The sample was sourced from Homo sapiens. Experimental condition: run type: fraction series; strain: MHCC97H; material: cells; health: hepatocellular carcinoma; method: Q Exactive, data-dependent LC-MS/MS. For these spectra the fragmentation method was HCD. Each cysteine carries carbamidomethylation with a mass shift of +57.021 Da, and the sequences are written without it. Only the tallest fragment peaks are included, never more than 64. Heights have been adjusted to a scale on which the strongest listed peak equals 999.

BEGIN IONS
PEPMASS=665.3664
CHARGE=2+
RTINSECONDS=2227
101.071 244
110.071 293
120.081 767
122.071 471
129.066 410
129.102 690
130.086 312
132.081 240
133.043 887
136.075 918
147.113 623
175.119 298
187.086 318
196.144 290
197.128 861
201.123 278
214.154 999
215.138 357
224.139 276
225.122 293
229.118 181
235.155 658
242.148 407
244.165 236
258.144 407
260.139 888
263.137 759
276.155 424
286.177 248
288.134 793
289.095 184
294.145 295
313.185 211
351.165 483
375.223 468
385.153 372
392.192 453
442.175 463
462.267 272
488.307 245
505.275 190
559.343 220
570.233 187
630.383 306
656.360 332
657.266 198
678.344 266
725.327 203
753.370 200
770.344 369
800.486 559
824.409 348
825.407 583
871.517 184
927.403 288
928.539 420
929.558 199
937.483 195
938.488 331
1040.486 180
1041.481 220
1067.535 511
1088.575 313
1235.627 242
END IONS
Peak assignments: 147.113 -> y_1 +K | 276.155 -> y_2 +E | 375.223 -> y_3 +V | 488.307 -> y_4 +I | 559.343 -> y_5 +A | 630.383 -> y_6 +A | 800.486 -> y_8 +GL | 871.517 -> y_9 +A | 928.539 -> y_10 +G | 1088.575 -> y_11 +C | 242.148 -> b_2 +QL | 129.102 -> y_1-H2O | 130.086 -> y_1-NH3 | 258.144 -> y_2-H2O | 224.139 -> b_2-H2O | 225.122 -> b_2-NH3 | 385.153 -> b_3-NH3 | 442.175 -> b_4-NH3 | 570.233 -> b_6-NH3 | 753.370 -> b_8-H2O | 824.409 -> b_9-H2O | 937.483 -> b_10-H2O | 101.071 -> a_1 | 214.154 -> a_2 | 656.360 -> parent-H2O++ | 289.095 -> int CGA | 313.185 -> int AGLA | 133.043 -> immonium C(cam)
First choice: QLCGAGLAAIVEK (90%)
Modifications: only the fixed ones
Theoretical neutral mass: 1328.7122 Da
Precursor error: +4.5 ppm
Bond coverage: 10 of 12
Order not shown by the fragments: Q1-L2, G6-L7